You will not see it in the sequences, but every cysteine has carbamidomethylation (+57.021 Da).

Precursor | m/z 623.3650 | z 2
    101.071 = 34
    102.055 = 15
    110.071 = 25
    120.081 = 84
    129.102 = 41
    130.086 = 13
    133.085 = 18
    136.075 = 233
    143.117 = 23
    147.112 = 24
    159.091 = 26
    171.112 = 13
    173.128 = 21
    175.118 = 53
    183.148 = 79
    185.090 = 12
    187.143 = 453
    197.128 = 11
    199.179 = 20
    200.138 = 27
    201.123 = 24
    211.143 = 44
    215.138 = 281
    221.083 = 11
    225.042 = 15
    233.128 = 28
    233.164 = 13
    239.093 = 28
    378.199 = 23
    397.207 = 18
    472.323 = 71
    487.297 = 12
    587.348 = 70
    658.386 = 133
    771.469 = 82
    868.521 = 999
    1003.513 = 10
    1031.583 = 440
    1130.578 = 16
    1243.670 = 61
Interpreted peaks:
ion	m/z
y1	175.118
y4	472.323
y5	587.348
y6	658.386
y7	771.469
y8	868.521
y9	1031.583
b2	215.138
b3	378.199
b2-H2O	197.128
a2	187.143
internal PL-CO	183.148
internal PL	211.143
internal PLAD	397.207
imm Y	136.075
What it could be:
* TIYPLADLLAR [0.99]
Modified residues: none
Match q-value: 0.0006
Protein: Supervillin (SVIL, O95425)
Protein positions: 2155-2165
Protein's organism: Homo sapiens
Precursor neutral mass: 1244.715 Da

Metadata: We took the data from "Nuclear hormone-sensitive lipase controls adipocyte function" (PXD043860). organism=Homo sapiens. The enzyme used for digestion was trypsin. Run on Q Exactive. Note that fragments of known charge are reported as if singly charged.